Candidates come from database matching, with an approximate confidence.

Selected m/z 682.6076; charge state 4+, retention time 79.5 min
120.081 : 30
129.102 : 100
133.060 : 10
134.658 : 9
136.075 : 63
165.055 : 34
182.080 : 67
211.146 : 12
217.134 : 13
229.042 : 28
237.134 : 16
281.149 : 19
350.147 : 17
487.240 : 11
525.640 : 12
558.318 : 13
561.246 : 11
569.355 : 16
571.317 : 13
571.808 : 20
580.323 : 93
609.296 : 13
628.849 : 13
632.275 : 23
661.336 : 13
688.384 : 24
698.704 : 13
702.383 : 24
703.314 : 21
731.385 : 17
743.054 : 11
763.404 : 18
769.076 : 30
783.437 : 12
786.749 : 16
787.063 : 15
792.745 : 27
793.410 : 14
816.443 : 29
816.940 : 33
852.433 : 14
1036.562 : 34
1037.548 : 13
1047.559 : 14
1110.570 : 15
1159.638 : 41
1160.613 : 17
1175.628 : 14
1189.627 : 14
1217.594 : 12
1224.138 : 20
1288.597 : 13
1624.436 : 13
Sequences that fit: {"KTISRIGSTTNPFLDIPHDPNAAVY": "90%"}
Modifications: none; Molecular formula: C122H191N33O38; Precursor error: -0.5 ppm; Explained intensity: 47%; Backbone bonds with an ion: 8 of 24; Protein match: PH and SEC7 domain-containing protein 3 (PSD3, Q9NYI0); Position in protein: 763-787; Observed mass: 2726.401 Da; Order taken from the database: K1-N11, L14-D15, I16-D19, P20-A22
Identified fragments: 182.080 -> y1 +Y, 281.149 -> y2 +V, 1159.638 -> b11, 580.323 -> b11^2+, 628.849 -> b12^2+ +P, 702.383 -> b13^2+ +F, 816.443 -> b15^2+ +LD, 1047.559 -> b19^2+, 698.704 -> b19^3+, 792.745 -> b22^3+ +PNA, 1224.138 -> b23^2+ +A, 571.317 -> b11-H2O^2+, 571.808 -> b11-NH3^2+, 211.146 -> int. IP, 350.147 -> int. PHD, 632.275 -> int. PHDPNA, 120.081 -> Imm-F, 136.075 -> Imm-Y, 816.940 -> b15^2+ 13C

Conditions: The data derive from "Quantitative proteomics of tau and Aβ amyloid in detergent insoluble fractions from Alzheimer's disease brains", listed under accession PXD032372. The biological material was derived from Homo sapiens. Sample details: material: frontal cortex; clinical group: Alzheimer's disease. Peptides were produced with Lys-N as the protease. Instrument and fragmentation method: Orbitrap Eclipse, HCD.